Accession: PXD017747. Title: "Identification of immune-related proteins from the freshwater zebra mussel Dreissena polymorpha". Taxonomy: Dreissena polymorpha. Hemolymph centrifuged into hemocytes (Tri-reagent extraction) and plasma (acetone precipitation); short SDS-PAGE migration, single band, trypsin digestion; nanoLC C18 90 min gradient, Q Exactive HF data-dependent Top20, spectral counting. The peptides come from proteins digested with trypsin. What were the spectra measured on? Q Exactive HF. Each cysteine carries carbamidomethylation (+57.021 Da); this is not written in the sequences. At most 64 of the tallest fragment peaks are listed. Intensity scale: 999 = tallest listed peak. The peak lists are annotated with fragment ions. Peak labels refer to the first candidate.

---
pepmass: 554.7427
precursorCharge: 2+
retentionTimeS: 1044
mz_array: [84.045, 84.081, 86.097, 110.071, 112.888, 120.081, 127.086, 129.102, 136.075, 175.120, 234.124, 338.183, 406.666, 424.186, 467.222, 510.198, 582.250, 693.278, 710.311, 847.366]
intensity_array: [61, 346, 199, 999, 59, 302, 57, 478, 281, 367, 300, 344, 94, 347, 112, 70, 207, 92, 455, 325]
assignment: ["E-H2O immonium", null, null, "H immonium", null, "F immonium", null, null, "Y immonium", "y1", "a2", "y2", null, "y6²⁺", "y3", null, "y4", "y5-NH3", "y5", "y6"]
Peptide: NFHQDEYR
P(correct): 99%
Mods: none
Chemical formula: C48H65N15O16
Calculated monoisotopic mass: 1107.4734 Da
Precursor mass error: -2.3 ppm
Matched intensity: 76%
Bond coverage: 6 of 7
From protein: Uricase (DPMN_152901, A0A9D4J5L0)
Stretches of unproven order: N1-F2